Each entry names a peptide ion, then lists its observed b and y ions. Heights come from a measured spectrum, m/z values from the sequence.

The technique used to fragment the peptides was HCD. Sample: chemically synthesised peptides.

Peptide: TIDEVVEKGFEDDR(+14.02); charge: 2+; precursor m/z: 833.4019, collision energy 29
{189.13, 38} "y1"
{215.14, 17} "b2"
{304.16, 80} "y2"
{330.17, 20} "b3"
{459.21, 48} "b4"
{548.23, 4} "y4"
{554.77, 6} "y9++"
{558.28, 30} "b5"
{604.30, 25} "y10++"
{657.35, 14} "b6"
{668.82, 35} "y11++"
{695.30, 11} "y5"
{726.34, 58} "y12++"
{752.32, 100} "y6"
{782.88, 4} "y13++"
{786.39, 5} "b7"
{880.42, 53} "y7"
{1009.46, 68} "y8"
{1108.53, 91} "y9"
{1118.57, 5} "b10"
{1207.60, 18} "y10"
{1362.64, 26} "b12"
{1451.66, 21} "y12"
{1477.67, 12} "b13"

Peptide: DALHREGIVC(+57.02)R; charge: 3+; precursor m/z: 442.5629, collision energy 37
{175.12, 21} "y1"
{187.07, 13} "b2"
{297.16, 5} "b5++"
{300.16, 1} "b3"
{335.15, 12} "y2"
{390.19, 2} "b7++"
{434.22, 20} "y3"
{445.24, 24} "y7++"
{513.77, 100} "y8++"
{547.30, 3} "y4"
{570.31, 48} "y9++"
{593.32, 6} "b5"
{604.32, 13} "y5"
{605.83, 5} "y10++"
{733.37, 16} "y6"
{779.38, 3} "b7"

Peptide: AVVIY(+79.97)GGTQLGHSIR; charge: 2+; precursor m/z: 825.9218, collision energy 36
{171.11, 70} "b2"
{175.12, 25} "y1"
{270.18, 66} "b3"
{288.20, 4} "y2"
{375.24, 20} "y3"
{383.27, 8} "b4"
{456.26, 3} "y8++"
{512.29, 15} "y4"
{513.28, 8} "y10++"
{569.32, 42} "y5"
{626.29, 4} "b5"
{634.79, 18} "y11++"
{682.40, 21} "y6"
{691.33, 21} "y12++"
{740.87, 5} "y13++"
{810.46, 15} "y7"
{841.39, 3} "b8"
{911.51, 10} "y8"
{968.53, 25} "y9"
{1025.55, 100} "y10"
{1268.58, 66} "y11"
{1363.64, 4} "b13"
{1381.66, 23} "y12"

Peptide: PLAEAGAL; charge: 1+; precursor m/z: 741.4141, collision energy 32
{203.14, 7} "y2"
{211.14, 74} "b2"
{260.16, 8} "y3"
{282.18, 94} "b3"
{331.20, 8} "y4"
{411.22, 100} "b4"
{460.24, 7} "y5"
{482.26, 51} "b5"
{531.28, 7} "y6"
{539.28, 32} "b6"
{610.32, 40} "b7"

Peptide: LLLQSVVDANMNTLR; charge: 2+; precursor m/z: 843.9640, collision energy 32
{175.12, 8} "y1"
{227.18, 69} "b2"
{288.20, 4} "y2"
{340.26, 12} "b3"
{389.25, 4} "y3"
{468.32, 5} "b4"
{503.29, 6} "y4"
{555.35, 4} "b5"
{634.33, 7} "y5"
{654.42, 2} "b6"
{674.34, 2} "y12++"
{748.38, 17} "y6"
{819.41, 44} "y7"
{934.44, 63} "y8"
{1033.51, 100} "y9"
{1132.58, 34} "y10"
{1219.61, 79} "y11"
{1347.67, 21} "y12"
{1460.75, 10} "y13"

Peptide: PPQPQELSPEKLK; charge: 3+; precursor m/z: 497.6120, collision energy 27
{147.11, 10} "y1"
{195.11, 2} "b2"
{260.20, 2} "y2"
{307.70, 44} "y5++"
{323.17, 12} "b3"
{351.21, 20} "y6++"
{388.29, 5} "y3"
{407.76, 3} "y7++"
{420.22, 3} "b4"
{517.33, 5} "y4"
{548.28, 24} "b5"
{584.83, 7} "y10++"
{614.39, 99} "y5"
{616.32, 3} "b11++"
{672.86, 7} "b12++"
{677.33, 100} "b6"
{697.39, 13} "y12++"
{701.42, 61} "y6"
{790.41, 31} "b7"
{814.50, 9} "y7"
{877.44, 13} "b8"
{943.55, 4} "y8"
{1103.54, 2} "b10"
{1168.66, 3} "y10"

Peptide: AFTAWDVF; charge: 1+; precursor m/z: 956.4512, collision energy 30
{166.09, 10} "y1"
{219.11, 51} "b2"
{265.15, 16} "y2"
{320.16, 100} "b3"
{391.20, 37} "b4"
{566.26, 7} "y4"
{577.28, 29} "b5"
{692.30, 39} "b6"
{791.37, 13} "b7"

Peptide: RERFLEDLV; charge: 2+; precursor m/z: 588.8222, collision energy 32
{118.09, 3} "y1"
{231.17, 2} "y2"
{286.15, 3} "b2"
{295.16, 1} "b4++"
{351.71, 2} "b5++"
{416.23, 9} "b6++"
{442.25, 1} "b3"
{473.74, 96} "b7++"
{530.28, 6} "b8++"
{588.32, 3} "y5"
{589.32, 100} "b4"
{891.49, 2} "y7"
{1020.54, 1} "y8"